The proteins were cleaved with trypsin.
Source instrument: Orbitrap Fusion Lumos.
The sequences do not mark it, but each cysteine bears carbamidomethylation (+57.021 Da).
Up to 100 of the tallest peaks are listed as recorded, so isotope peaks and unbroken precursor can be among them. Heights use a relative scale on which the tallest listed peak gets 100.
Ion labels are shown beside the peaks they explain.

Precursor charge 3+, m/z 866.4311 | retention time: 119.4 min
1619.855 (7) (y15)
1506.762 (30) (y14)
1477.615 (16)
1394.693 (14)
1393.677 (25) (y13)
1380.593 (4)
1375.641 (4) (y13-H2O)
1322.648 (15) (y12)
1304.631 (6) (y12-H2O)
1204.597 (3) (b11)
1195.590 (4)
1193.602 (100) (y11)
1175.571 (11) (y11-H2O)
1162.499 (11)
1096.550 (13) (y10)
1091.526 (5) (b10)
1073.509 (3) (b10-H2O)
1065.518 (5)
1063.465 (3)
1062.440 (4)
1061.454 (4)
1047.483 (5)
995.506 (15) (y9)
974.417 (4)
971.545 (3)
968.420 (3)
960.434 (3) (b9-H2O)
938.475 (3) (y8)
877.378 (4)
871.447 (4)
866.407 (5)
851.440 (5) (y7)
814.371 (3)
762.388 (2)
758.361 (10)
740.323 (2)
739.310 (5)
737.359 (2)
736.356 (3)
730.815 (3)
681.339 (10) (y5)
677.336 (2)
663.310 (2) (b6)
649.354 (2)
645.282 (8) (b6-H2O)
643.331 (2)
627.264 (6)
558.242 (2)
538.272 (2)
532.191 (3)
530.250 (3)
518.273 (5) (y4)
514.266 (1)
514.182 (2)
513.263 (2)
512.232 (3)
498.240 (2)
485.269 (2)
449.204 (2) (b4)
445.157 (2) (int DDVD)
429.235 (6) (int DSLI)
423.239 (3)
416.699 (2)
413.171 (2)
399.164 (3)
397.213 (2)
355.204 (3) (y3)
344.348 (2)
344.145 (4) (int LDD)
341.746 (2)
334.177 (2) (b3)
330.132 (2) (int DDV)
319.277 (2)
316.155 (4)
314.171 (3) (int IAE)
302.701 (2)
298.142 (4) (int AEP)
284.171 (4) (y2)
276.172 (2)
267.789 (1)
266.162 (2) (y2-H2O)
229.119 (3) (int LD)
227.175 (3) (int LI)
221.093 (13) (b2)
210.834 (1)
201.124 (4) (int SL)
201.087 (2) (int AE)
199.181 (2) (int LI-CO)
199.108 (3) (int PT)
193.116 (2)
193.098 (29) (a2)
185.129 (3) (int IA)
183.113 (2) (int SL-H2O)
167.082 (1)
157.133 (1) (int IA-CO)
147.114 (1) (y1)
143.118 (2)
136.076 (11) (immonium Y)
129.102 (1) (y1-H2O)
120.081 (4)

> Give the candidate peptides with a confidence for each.
  GYLDDVDSLIIAEPTGSGIYYAHK, probability 0.99

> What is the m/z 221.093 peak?
m/z 221.093 represents b2, namely the first 2 residues (GY), charge 1+.

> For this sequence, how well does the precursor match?
The deviation from the calculated m/z of 866.4305 is +0.7 ppm.